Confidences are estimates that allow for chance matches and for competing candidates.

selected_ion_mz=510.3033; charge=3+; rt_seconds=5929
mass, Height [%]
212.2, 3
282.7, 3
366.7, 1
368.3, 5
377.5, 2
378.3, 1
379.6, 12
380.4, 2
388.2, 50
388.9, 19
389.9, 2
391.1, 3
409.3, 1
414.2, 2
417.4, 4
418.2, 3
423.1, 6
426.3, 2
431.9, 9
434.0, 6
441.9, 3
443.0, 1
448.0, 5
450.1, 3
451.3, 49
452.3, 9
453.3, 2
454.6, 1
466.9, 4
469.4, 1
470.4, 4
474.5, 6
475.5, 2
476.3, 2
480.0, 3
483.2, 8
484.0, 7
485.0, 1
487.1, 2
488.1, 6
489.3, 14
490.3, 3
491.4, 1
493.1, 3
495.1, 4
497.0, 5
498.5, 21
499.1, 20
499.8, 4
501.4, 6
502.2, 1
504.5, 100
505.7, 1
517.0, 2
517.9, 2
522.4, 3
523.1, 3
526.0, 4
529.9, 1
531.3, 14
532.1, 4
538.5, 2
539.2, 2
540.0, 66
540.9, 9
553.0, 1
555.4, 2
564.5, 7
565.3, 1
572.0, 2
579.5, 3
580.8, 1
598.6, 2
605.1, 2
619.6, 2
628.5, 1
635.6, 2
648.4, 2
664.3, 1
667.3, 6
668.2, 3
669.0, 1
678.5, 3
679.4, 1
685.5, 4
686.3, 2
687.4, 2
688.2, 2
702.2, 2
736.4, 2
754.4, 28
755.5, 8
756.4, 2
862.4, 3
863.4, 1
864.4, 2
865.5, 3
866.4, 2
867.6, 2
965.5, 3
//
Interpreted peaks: y1 +K(+304.21) 451.3 | y2 +L 564.5 | y3 +N 678.5 | y4++ +P 388.2 | y5 +S 862.4 | y5++ 431.9 | b3 +(+304.21)-TFN 667.3 | b4 +S 754.4 | b6 +PN 965.5 | b7++ +L 540.0 | b7-H2O++ or b7-NH3++ 531.3 | p-H2O+++ 504.5 | y1 isotope 452.3 | b3 isotope 668.2 | y3 isotope 679.4 | b4 isotope 755.5 | y5 isotope 863.4
Possible identities:
- (+304.21)-TFNSPNLK(+304.21) | confident
Modified residues: a TMTpro tag on the N-terminus and a TMTpro tag on K8
Backbone bonds with an ion: 5 of 7
Protein: Roundabout homolog 1 (ROBO1, Q9Y6N7)
Protein positions: 1052-1059
Residues the ladder does not order: T1-N3

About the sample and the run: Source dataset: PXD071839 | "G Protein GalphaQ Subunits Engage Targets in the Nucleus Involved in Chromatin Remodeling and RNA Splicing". Taxonomy: Homo sapiens. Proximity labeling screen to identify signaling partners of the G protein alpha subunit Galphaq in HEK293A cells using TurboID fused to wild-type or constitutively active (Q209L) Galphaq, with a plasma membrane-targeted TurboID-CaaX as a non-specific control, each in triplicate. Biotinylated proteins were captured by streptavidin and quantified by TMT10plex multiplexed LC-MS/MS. The sample: strain: HEK293A; material: cells; extract: streptavidin pulldown of biotinylated proteins; multiplexed conditions: Galphaq(Q209L)-TurboID, Galphaq(wild type)-TurboID, TurboID-CaaX control. The digest was prepared with trypsin. Measured on Orbitrap Fusion (CID). MS2 resolution: low (0.5 m/z tolerance).